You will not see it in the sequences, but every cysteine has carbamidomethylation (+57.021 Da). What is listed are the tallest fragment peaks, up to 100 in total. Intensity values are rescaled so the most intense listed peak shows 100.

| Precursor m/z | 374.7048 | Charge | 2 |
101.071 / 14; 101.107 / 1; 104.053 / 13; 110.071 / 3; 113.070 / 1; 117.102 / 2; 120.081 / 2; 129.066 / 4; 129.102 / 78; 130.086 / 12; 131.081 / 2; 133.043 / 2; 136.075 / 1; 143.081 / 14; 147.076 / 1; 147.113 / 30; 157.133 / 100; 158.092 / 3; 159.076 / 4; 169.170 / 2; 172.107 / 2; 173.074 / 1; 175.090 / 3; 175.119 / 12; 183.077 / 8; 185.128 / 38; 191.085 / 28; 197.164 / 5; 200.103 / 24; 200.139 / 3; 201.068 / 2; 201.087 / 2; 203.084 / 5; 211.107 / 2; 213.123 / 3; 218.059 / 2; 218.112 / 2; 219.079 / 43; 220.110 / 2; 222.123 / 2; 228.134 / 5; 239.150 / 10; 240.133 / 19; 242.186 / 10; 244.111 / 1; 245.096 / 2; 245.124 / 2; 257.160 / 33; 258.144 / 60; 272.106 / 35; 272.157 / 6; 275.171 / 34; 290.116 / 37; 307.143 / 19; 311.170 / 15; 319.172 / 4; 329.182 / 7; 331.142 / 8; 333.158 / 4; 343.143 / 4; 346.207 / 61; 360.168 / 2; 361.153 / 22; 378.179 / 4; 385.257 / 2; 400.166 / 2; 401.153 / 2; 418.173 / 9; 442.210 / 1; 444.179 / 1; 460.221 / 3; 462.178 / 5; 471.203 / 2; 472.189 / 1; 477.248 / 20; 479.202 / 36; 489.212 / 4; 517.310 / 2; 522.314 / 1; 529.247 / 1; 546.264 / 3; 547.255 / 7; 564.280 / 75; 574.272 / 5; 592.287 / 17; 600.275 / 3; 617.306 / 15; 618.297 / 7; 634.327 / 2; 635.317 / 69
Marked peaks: {"101.071": "immonium Q", "101.107": "immonium K", "104.053": "immonium M", "129.102": "y1-H2O", "130.086": "y1-NH3", "131.081": "internal AS-CO", "147.113": "y1", "157.133": "a2", "159.076": "internal AS", "172.107": "internal AQ-CO", "175.090": "internal MA-CO", "185.128": "b2", "191.085": "internal SM-CO", "200.103": "internal AQ", "201.068": "internal SM-H2O", "203.084": "internal MA", "219.079": "internal SM", "257.160": "y2-H2O", "258.144": "y2-NH3", "272.106": "internal ASM-H2O", "272.157": "b3", "275.171": "y2", "290.116": "internal ASM", "329.182": "y3-NH3", "331.142": "internal MAQ", "346.207": "y3", "361.153": "internal ASMA", "418.173": "internal SMAQ", "460.221": "y4-NH3", "477.248": "y4", "546.264": "y5-H2O", "547.255": "y5-NH3", "564.280": "y5", "617.306": "y6-H2O", "635.317": "y6"}
Peptide call: LASMAQK - 99%
Modifications: none
Molecular formula: C31H57N9O10S
Neutral mass: 747.395 Da
Order taken from the database: none

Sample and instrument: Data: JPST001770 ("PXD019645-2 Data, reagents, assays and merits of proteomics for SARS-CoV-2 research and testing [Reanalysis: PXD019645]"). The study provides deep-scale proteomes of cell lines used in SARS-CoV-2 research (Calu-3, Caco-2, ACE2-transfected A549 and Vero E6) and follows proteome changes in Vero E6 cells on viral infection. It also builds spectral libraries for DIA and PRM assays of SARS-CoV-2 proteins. Digestion enzyme: trypsin. The instrument in this experiment was Orbitrap Fusion Lumos.